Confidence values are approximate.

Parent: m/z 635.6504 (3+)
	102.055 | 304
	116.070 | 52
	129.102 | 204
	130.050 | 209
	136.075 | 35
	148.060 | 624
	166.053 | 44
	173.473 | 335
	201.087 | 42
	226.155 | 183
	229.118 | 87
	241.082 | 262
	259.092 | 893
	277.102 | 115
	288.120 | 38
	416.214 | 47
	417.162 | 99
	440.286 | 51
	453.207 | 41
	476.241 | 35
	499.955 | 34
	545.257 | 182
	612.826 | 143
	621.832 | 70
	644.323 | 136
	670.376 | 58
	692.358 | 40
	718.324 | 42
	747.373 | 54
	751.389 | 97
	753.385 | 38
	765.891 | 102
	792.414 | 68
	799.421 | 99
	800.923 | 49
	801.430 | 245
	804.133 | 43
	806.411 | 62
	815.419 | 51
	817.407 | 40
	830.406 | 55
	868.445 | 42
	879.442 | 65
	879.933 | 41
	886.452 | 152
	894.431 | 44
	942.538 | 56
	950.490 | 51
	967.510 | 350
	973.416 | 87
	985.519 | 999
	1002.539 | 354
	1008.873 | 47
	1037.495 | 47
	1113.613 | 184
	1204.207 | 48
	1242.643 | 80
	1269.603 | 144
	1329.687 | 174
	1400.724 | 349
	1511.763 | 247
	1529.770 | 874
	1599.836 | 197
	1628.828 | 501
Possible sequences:
  KPTLTEESVKESAEVEE - 0.99
Theoretical neutral mass: 1903.9262 Da
Mass error: +1.6 ppm
Bonds covered: 13 of 16
Taxon: Homo sapiens
Precursor neutral mass: 1903.929 Da
Residues whose order the peaks leave open: K1-P2, T3-L4, T5-E6
Labelled peaks:
  148.060 y1 +E
  277.102 y2 +E
  226.155 b2 +KP
  440.286 b4 +TL
  670.376 b6 +TE
  799.421 b7 +E
  886.452 b8 +S
  985.519 b9 +V
  1113.613 b10 +K
  621.832 b11(2+) +E
  1329.687 b12 +S
  1400.724 b13 +A
  1529.770 b14 +E
  1628.828 b15 +V
  879.442 b16(2+) +E
  130.050 y1-H2O
  259.092 y2-H2O
  868.445 b8-H2O
  967.510 b9-H2O
  612.826 b11-H2O(2+)
  692.358 b13-NH3(2+)
  1511.763 b14-H2O
  806.411 b15-NH3(2+)
  201.087 AE internal
  229.118 EV internal
  288.120 ESA internal
  416.214 KESA internal
  417.162 ESAE internal
  102.055 imm(E)

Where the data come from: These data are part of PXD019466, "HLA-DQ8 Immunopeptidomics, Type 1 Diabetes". Organism of origin: Homo sapiens. Experimental condition: material: B lymphoblastoid cells (EBV-transformed), HLA-DQ8 immunopurified peptides; extract: anti-HLA-DQ immunoaffinity, acid elution. The peptides were analyzed without enzymatic digestion. Acquired on Orbitrap Fusion.